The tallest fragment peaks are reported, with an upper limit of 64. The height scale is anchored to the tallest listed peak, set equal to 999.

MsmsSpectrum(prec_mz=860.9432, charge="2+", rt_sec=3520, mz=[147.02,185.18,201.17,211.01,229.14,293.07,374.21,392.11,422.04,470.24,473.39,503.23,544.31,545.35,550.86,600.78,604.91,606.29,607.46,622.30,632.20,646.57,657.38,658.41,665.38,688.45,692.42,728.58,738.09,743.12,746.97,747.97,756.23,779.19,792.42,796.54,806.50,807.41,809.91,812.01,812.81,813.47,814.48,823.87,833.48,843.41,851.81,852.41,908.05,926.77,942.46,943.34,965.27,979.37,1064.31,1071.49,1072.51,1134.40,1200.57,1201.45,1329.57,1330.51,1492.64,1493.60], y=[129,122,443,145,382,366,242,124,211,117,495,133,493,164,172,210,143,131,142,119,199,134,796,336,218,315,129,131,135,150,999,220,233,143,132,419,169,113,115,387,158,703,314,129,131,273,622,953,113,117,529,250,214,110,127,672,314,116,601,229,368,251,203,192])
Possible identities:
1. EVYEEEEGVIAGIRK (confidence 99%)
Modified residues: none
Error: +2.3 ppm
Intensity explained: 69%
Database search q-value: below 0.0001
Source protein: Glutaconyl-CoA decarboxylase subunit alpha (gcdA, D6GTN3)
Position in protein: 267-281
Species: Filifactor alocis
Peak annotations:
mz,ion
746.97,y13²⁺
657.38,y6
813.47,y8
1071.49,y10
851.81,precursor-H2O²⁺
1200.57,y11
942.46,y9
473.39,y4
544.31,y5
201.17,a2
796.54,y14²⁺
229.14,b2
1329.57,y12
658.41,y6 M+1
814.48,y8 M+1
1072.51,y10 M+1
1330.51,y12 M+1
943.34,y9 M+1
374.21,b3-H2O
756.23,y7
1201.45,y11 M+1
665.38,y12²⁺
965.27,b8
600.78,y11²⁺
1492.64,y13
632.20,b5-H2O
1493.60,y13 M+1
545.35,y5 M+1
211.01,b2-H2O
779.19,b6
503.23,b4-H2O
147.02,y1
1064.31,b9
392.11,b3
622.30,a5
908.05,b7

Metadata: The sample was taken from Filifactor alocis. Experimental condition: material: cells; medium: fastidious anaerobe agar; time: 3 days; extract: tryptic digest (PreOmics iST). Enzyme used for proteolysis: trypsin. The measurements used Orbitrap Fusion as the mass spectrometer and HCD for fragmentation. MS2 resolution: low (0.5 m/z tolerance).